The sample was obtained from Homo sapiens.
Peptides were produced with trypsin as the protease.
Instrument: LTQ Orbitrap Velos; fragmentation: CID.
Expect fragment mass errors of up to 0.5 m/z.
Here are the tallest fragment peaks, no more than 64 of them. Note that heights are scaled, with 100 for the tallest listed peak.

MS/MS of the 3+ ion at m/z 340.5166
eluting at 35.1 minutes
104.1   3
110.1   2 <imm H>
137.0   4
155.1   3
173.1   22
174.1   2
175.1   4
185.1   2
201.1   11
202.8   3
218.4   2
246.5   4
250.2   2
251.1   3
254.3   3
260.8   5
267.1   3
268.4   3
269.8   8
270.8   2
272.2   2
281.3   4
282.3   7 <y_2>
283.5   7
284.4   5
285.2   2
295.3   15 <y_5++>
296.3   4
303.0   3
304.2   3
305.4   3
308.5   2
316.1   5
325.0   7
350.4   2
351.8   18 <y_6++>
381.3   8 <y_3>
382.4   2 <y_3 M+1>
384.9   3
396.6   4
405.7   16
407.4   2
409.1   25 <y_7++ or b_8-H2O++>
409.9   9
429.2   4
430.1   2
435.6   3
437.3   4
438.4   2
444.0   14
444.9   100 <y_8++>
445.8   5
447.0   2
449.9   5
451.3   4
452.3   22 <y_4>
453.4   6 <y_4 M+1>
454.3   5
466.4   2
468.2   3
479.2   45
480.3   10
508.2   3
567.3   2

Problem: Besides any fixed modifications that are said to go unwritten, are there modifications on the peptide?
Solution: Yes, specifically a heavy SILAC label on R9.

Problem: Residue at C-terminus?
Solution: Arginine, R.

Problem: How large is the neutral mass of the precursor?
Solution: 1018.528 Da, obtained as 3 × (m/z − 1.00728).

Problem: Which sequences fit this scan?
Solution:
1. MADLHAVPR(+10) 99%

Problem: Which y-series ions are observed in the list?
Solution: y2, y3, y4, y5, y6 and y8.

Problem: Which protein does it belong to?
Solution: Dihydropyrimidinase-related protein 3 (DPYSL3, Q14195), residues 488 to 496.